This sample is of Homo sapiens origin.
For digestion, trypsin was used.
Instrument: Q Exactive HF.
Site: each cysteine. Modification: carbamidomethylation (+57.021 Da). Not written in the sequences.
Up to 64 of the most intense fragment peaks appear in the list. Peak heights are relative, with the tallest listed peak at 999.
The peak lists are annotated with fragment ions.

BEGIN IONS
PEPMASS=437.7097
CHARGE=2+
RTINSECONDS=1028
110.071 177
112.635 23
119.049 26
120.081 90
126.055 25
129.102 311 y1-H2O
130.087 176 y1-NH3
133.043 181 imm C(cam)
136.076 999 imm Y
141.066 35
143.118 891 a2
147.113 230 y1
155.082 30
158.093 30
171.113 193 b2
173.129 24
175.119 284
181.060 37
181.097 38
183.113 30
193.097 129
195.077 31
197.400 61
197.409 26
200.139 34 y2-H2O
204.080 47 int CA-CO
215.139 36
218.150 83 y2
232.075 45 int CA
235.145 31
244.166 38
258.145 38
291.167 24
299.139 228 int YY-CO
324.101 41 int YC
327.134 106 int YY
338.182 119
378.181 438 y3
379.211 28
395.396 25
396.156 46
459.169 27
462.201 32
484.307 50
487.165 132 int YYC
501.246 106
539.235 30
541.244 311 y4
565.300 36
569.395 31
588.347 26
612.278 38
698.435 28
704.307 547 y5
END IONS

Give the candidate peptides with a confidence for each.
AVYYCAK (99%)

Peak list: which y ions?
y1, y2, y3, y4 and y5.